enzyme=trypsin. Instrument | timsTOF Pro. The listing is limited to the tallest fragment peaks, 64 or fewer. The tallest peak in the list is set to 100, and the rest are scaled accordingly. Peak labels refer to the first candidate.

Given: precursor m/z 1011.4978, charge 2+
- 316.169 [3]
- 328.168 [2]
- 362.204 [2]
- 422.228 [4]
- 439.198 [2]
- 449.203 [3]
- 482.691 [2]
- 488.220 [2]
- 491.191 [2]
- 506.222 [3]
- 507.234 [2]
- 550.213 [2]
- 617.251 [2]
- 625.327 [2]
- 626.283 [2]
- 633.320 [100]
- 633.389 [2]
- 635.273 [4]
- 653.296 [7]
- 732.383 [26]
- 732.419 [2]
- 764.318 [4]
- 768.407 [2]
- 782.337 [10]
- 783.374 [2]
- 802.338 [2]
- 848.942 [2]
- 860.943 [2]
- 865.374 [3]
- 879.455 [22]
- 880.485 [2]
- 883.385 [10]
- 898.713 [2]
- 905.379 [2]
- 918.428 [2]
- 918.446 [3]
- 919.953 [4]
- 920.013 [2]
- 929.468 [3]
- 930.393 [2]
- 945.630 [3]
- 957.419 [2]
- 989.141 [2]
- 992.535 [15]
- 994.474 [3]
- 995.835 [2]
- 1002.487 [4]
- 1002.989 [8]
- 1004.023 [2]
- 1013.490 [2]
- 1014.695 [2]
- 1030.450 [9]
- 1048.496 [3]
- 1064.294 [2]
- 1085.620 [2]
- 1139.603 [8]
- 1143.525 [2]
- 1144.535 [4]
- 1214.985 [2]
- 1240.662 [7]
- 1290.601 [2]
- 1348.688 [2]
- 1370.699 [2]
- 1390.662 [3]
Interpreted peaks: y6 at 633.320; y7 at 732.383; y8 at 879.455; y9 at 992.535; b8 at 883.385; b7 at 782.337; b9 at 1030.450; y10 at 1139.603; precursor-NH3++ at 1002.989; b6 at 653.296; y11 at 1240.662; y4 at 422.228; b6-H2O at 635.273; b7-H2O at 764.318; precursor-H2O++ at 1002.487; b8-H2O at 865.374; y16++ at 918.446; b5 at 506.222; b4 at 449.203; b3-H2O at 316.169; b11 at 1290.601; internal-TFL at 362.204; b10 at 1143.525; b5-H2O at 488.220
Best candidate: SVFDGFETFLFVPNSTSK, firm, 99%
Theoretical neutral mass: 2020.9782 Da
Mass error: +1.4 ppm
Explained intensity: 75%